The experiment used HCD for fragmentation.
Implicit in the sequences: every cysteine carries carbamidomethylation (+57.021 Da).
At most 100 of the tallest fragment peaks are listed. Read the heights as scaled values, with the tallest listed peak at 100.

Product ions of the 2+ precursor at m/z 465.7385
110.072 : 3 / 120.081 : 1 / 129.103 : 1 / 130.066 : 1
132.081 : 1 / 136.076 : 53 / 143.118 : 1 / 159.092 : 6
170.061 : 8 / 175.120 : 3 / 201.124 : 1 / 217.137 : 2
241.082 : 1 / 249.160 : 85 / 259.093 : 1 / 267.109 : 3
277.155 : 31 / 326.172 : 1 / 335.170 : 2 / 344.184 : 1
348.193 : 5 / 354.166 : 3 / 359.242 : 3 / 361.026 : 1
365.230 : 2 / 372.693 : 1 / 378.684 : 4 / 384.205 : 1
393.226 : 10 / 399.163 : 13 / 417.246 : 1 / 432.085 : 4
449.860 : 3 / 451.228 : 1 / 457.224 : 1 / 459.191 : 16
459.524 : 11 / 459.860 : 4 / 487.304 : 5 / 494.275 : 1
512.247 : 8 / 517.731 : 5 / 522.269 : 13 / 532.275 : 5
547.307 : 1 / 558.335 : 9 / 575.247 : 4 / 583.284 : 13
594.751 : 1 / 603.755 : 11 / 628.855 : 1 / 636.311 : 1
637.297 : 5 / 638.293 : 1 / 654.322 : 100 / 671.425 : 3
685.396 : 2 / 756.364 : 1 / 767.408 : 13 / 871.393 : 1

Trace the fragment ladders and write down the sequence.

The neutral mass of the precursor (m/z 465.7385, 2+) is 929.462 Da.

Beginning at water plus a proton (19.018), read the y ions from the C-terminus:
y? 399.163: +380.145 = a stretch of undetermined residues
y? 512.247: +113.084 = L/I
y? 583.284: +71.037 = A
y? 654.322: +71.038 = A
y? 767.408: +113.086 = L/I
Difference between MH+ and the last y ion: 163.06 = Y

Here is the b series, read from the N-terminus and starting from a proton (1.007):
b2 277.155: +276.148 = a gap, perhaps L/I + Y
b3 348.193: +71.038 = A

Reading, N- to C-terminus: YLAAL[380.145 Da] (unresolved stretches are given as masses). Read L as L or I.

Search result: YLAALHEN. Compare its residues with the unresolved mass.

HEN weighs 380.144, for the gap of 380.145.
Peptide mass: 929.461 Da (calculated).

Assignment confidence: 99%
Peak assignments:
mz,ion
110.07,imm(H)
136.08,imm(Y)
249.16,a2
267.11,int HE
277.16,b2
348.19,b3
384.21,y7(2+)
393.23,int AALH
399.16,y3
451.23,int ALHE
457.22,p-NH3(2+)
512.25,y4
583.28,y5
636.31,y6-H2O
637.30,y6-NH3
654.32,y6
767.41,y7